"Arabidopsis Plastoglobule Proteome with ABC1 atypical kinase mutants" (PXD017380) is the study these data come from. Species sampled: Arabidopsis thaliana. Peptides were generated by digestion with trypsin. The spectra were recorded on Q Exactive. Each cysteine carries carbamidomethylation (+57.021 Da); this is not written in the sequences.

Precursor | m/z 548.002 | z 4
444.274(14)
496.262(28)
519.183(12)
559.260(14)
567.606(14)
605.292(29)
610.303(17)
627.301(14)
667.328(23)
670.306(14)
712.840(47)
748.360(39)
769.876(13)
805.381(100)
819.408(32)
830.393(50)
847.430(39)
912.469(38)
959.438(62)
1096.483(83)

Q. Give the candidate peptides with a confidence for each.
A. VFDAM[Oxidation]NASQIHEYGNPHSR
How sure: near certain

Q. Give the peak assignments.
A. 496.26 = y4; 605.29 = y10^2; 610.30 = y5; 667.33 = y6; 712.84 = y12^2; 748.36 = y13^2; 805.38 = y14^2; 830.39 = y7; 959.44 = y8; 1096.48 = y9

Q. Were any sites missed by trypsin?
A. None were missed.

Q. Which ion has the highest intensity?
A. m/z 805.381 represents y14^2, namely the last 14 residues (NASQIHEYGNPHSR), charge 2+.

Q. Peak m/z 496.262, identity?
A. The annotation at m/z 496.262 is y4, which stands for the last 4 residues (PHSR), charge 1+.